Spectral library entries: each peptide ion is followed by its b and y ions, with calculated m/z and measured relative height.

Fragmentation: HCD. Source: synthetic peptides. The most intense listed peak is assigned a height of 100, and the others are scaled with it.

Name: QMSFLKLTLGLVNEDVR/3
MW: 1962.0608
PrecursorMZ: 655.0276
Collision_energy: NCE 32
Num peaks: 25
175.119 16 y1+
260.106 10 b2+
274.187 26 y2+
316.654 1 y5++
347.138 1 b3+
366.188 4 y6++
389.214 12 y3+
494.207 2 b4+
518.257 18 y4+
607.291 5 b5+
632.300 100 y5+
678.896 4 y12++
731.368 60 y6+
787.934 3 b14++
808.972 1 y14++
844.452 18 y7+
845.448 7 b15++
852.488 16 y15++
901.474 57 y8+
918.008 1 y16++
949.518 2 b8+
1014.558 15 y9+
1115.605 14 y10+
1119.623 2 b10+
1228.690 8 y11+

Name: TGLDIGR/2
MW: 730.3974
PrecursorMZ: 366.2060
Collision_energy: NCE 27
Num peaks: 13
159.076 30 b2+
175.119 7 y1+
230.629 1 y4++
232.140 15 y2+
272.160 4 b3+
287.171 3 y5++
315.682 1 y6++
345.224 66 y3+
387.187 5 b4+
460.251 100 y4+
500.271 1 b5+
573.336 42 y5+
630.357 56 y6+

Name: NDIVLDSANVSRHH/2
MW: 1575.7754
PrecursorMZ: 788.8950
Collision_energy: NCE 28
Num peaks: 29
156.077 54 y1+
230.077 42 b2+
293.136 10 y2+
343.161 100 b3+
442.230 47 b4+
449.237 6 y3+
454.228 5 y8++
511.742 3 y9++
536.269 19 y4+
555.314 9 b5+
568.284 16 y10++
617.818 24 y11++
635.337 8 y5+
670.341 8 b6+
674.360 37 y12++
711.360 12 b13++
731.873 5 y13++
749.380 18 y6+
757.373 4 b7+
820.417 14 y7+
828.410 2 b8+
907.449 39 y8+
1022.476 45 y9+
1041.521 3 b10+
1135.560 50 y10+
1234.629 27 y11+
1284.654 10 b12+
1347.713 1 y12+
1421.713 27 b13+

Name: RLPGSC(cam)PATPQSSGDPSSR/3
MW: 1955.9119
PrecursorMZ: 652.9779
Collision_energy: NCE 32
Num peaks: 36
175.119 2 y1+
223.622 1 y4++
256.153 1 b5++
262.151 1 y2+
270.192 9 b2+
336.168 5 b6++
349.183 1 y3+
353.162 1 y7++
384.695 14 b7++
420.213 8 b8++
424.267 2 b4+
446.236 100 y4+
460.707 2 y9++
470.737 20 b9++
509.233 52 y10++
511.299 6 b5+
519.263 1 b10++
559.757 6 y11++
561.263 3 y5+
583.293 1 b11++
618.284 12 y6+
626.809 1 b12++
643.802 2 y13++
671.329 51 b6+
705.316 16 y7+
768.382 1 b7+
792.348 47 y8+
839.419 23 b8+
844.371 1 y17++
920.407 12 y9+
940.467 53 b9+
1017.460 58 y10+
1118.507 5 y11+
1165.578 1 b11+
1189.544 1 y12+
1286.597 1 y13+

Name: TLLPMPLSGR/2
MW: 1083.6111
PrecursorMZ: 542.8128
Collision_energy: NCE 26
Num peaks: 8
175.119 29 y1+
215.139 67 b2+
328.223 25 b3+
379.205 20 y7++
435.747 23 y8++
529.309 13 y5+
757.403 100 y7+
870.487 18 y8+

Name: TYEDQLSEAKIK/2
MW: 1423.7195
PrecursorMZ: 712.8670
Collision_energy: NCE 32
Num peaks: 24
147.113 24 y1+
260.197 23 y2+
265.118 100 b2+
388.292 23 y3+
394.161 18 b3+
458.777 3 y8++
459.329 35 y4+
509.188 15 b4+
516.290 6 y9++
580.812 17 y10++
588.372 19 y5+
637.246 7 b5+
662.343 16 y11++
675.404 82 y6+
750.330 5 b6+
788.488 51 y7+
837.362 1 b7+
916.546 24 y8+
966.405 1 b8+
1031.573 58 y9+
1037.442 2 b9+
1160.616 77 y10+
1278.621 5 b11+
1323.679 2 y11+

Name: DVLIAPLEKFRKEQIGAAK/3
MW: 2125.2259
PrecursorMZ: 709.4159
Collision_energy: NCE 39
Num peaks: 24
147.113 41 y1+
215.103 100 b2+
218.150 24 y2+
230.150 5 y5++
289.187 10 y3+
294.179 4 y6++
328.187 48 b3+
346.208 30 y4+
441.271 4 b4+
459.293 8 y5+
587.351 3 y6+
638.380 7 y11++
702.902 8 y12++
716.394 2 y7+
759.444 9 y13++
770.448 3 b13++
807.970 29 y14++
843.489 20 y15++
844.489 5 y8+
900.031 5 y16++
1000.590 5 y9+
1147.658 8 y10+
1275.753 4 y11+
1404.796 2 y12+

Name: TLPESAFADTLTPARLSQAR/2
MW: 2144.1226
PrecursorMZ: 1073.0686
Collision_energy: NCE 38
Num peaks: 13
175.119 30 y1+
215.139 14 b2+
246.156 3 y2+
461.247 5 y4+
556.830 3 y10++
574.331 6 y5+
607.354 100 y11++
664.868 3 y12++
773.920 4 y14++
809.439 5 y15++
852.955 17 y16++
898.522 4 y8+
966.003 44 y18++

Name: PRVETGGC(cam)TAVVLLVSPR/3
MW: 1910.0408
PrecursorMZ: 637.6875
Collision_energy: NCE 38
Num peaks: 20
175.119 70 y1+
272.172 22 y2+
349.185 7 b7++
359.204 40 y3+
429.200 19 b8++
458.272 73 y4+
479.724 20 b9++
482.272 15 b4+
515.243 28 b10++
564.777 14 b11++
571.356 95 y5+
583.320 12 b5+
640.341 21 b6+
684.440 100 y6+
697.363 31 b7+
783.509 71 y7+
882.577 30 y8+
958.441 11 b9+
1029.478 46 b10+
1128.547 22 b11+